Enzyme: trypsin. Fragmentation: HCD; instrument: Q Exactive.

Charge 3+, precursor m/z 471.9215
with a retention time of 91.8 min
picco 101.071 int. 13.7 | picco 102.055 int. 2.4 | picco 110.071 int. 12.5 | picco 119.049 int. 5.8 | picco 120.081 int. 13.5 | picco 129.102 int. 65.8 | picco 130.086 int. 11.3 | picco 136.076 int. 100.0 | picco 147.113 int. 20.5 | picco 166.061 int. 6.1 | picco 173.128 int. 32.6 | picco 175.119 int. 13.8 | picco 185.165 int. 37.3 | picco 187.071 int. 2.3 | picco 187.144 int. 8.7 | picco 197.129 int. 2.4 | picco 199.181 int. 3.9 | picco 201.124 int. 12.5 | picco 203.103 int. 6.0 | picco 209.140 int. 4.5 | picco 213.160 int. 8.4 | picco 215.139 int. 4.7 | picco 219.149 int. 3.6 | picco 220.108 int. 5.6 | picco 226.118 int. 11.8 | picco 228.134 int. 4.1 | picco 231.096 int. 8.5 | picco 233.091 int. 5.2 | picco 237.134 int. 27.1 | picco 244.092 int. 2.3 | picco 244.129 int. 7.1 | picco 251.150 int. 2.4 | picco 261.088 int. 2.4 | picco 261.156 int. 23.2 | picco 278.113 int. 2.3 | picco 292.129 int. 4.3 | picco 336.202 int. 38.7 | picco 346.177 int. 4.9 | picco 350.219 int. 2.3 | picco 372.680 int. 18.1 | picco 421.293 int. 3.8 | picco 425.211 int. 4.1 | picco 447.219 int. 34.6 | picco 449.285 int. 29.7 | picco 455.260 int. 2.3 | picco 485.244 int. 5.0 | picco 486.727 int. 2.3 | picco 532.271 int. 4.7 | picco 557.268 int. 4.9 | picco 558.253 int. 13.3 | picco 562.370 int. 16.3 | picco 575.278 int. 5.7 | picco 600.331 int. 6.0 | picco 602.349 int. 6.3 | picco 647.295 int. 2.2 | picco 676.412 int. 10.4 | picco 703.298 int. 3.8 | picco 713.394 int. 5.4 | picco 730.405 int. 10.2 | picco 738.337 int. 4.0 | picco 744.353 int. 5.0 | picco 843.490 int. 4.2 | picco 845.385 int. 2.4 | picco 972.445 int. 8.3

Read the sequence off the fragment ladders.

The precursor has m/z 471.9215 and charge 3+, which gives a neutral mass of 1412.743 Da.

The y ladder begins at 19.018 (water plus a proton) and is read from the C-terminus:
y1 147.113: +128.095 = K
y2 261.156: +114.043 = N
y(n) 447.219: +186.063 = a gap that may be W, or A + D, or E + G (this step gives no order)
y(n) 575.278: +128.059 = Q
y(n) 738.337: +163.059 = Y
From the final y ion to the full peptide (MH+): 675.41 = a gap that this step does not resolve

b ions: N-terminus first, starting mass one proton (1.007):
b2 237.134: +236.127 = a gap that may be H + V (this step gives no order)
b3 336.202: +99.068 = V
b4 449.285: +113.083 = L/I
b5 562.370: +113.085 = L/I
b6 676.412: +114.042 = N

Together the steps give {236.127}VLLNYQ{186.063}NK, with each open stretch written as its mass. Mass does not tell L from I, so L stands for either.

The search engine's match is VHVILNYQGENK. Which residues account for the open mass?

236.127 Da is VH, whose residues add up to 236.127.
186.063 Da is GE, whose residues add up to 186.064.
Peptide mass: 1412.741 Da (calculated).

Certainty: 0.99
Assigned peaks: 101.071 imm(Q); 102.055 imm(E); 110.071 imm(H); 129.102 y(1)-H2O; 130.086 y(1)-NH3; 136.076 imm(Y); 147.113 y(1); 185.165 VI-CO internal; 187.071 GE internal; 209.140 a(2); 213.160 VI internal; 228.134 LN internal; 237.134 b(2); 244.092 EN internal; 244.129 y(2)-NH3; 261.156 y(2); 278.113 NY internal; 292.129 YQ internal; 336.202 b(3); 350.219 HVI internal; 421.293 a(4); 447.219 y(4); 449.285 b(4); 557.268 y(5)-H2O; 558.253 y(5)-NH3; 562.370 b(5); 575.278 y(5); 676.412 b(6); 738.337 y(6)